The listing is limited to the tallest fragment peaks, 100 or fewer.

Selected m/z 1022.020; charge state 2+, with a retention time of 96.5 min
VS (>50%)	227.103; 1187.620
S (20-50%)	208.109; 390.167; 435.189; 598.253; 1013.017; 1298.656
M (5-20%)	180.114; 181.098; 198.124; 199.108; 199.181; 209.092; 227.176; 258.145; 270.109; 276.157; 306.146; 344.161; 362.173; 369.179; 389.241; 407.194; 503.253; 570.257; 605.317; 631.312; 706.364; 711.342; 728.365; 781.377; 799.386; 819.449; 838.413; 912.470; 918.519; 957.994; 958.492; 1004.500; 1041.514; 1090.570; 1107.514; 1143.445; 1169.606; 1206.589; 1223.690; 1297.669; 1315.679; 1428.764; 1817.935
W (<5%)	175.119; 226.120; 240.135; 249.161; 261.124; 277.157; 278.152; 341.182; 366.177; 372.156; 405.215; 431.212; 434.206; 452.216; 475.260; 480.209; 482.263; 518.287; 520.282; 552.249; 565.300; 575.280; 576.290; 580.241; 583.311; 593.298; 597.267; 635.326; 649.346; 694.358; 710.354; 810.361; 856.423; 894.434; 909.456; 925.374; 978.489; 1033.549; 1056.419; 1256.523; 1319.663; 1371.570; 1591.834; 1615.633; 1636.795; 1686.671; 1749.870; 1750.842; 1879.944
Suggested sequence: QPPEYLQPGDVLTSEIEK
Confidence: firm, 99%
Modified residues: none | Elemental formula: C91H143N21O32 | Monoisotopic mass: 2042.0208 Da | Cleavages seen: 15 of 17 | Measured neutral mass: 2042.025 Da
What each peak is:
198.124 a2+
199.108 int. PE-CO
208.109 b2-H2O+
209.092 b2-NH3+
226.120 b2+
227.103 int. PE
249.161 int. YL-CO
258.145 y2-H2O+
270.109 int. PGD
276.157 y2+
277.157 int. YL
306.146 b3-NH3+
369.179 int. PGDV
372.156 int. PEY-H2O
389.241 y3+
390.167 int. PEY
405.215 int. YLQ
434.206 b4-H2O+
435.189 b4-NH3+
452.216 b4+
482.263 int. PGDVL
503.253 int. PEYL
518.287 y4+
583.311 int. PGDVLT
597.267 b5-H2O+
598.253 b5-NH3+
605.317 y5+
631.312 int. PEYLQ
706.364 y6+
710.354 b6-H2O+
711.342 b6-NH3+
728.365 b6+
819.449 y7+
838.413 b7-H2O+
856.423 b7+
918.519 y8+
957.994 y17++
958.492 y17++ isotope
1013.017 prec-H2O++
1033.549 y9+
1090.570 y10+
1107.514 b10-H2O+
1169.606 y11-H2O+
1187.620 y11+
1206.589 b11-H2O+
1297.669 y12-H2O+
1298.656 y12-NH3+
1315.679 y12+
1319.663 b12-H2O+
1428.764 y13+
1591.834 y14+
1636.795 b15-H2O+
1749.870 b16-H2O+
1817.935 y16+

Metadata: Source organism: Bombyx mori. Experimental condition: material: whole animal; time: pupa, day 3 post-pupation; stage: pupa. Proteolytic enzyme: trypsin. Measured on Orbitrap Exploris 480 (HCD).